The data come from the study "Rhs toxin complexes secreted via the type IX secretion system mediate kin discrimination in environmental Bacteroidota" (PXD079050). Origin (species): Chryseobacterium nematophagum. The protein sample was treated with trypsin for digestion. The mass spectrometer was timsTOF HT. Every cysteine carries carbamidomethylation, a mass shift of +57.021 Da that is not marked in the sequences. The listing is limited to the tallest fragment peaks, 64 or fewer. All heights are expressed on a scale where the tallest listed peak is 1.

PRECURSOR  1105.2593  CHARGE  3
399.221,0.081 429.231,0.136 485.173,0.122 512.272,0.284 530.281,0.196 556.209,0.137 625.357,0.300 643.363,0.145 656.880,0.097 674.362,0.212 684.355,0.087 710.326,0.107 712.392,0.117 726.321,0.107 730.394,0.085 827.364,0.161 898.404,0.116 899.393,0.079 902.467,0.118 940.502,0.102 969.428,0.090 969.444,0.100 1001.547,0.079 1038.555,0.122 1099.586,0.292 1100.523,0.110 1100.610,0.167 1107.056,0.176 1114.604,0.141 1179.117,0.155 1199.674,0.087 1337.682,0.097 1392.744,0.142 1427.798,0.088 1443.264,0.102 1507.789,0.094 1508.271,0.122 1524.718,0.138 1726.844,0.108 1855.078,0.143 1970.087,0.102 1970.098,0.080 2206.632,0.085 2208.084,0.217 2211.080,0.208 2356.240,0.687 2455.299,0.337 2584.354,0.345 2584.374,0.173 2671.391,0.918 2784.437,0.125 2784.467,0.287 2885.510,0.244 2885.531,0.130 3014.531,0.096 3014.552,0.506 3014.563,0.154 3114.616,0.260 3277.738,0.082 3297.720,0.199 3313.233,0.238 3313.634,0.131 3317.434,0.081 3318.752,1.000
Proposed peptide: SLVETISEVEQEDIKVSDIVVVLDREQGGK
P(correct): 99%
Alternatives: none close
Mods: none | Cleavages seen: 16 of 29 | Source protein: Orotate phosphoribosyltransferase (pyrE, A0A3M7L7F2) | Position in protein: 125-154 | Organism: Chryseobacterium nematophagum | Observed mass: 3312.756 Da
Fragment annotation:
674.362 y6
902.467 y8 +LD
1001.547 y9 +V
1100.610 y10 +V
1199.674 y11 +V
656.880 y12^2+ +I
1427.798 y13 +D
1855.078 y17
1970.087 y18 +D
2356.240 y21 +EQE
2455.299 y22 +V
2584.354 y23 +E
2671.391 y24 +S
2784.467 y25 +I
1392.744 y25^2+
2885.510 y26 +T
1443.264 y26^2+
3014.552 y27 +E
1507.789 y27^2+
429.231 b4
530.281 b5 +T
643.363 b6 +I
730.394 b7 +S
512.272 b5-18
625.357 b6-18
712.392 b7-18
940.502 b9-18
1099.586 p-17^3+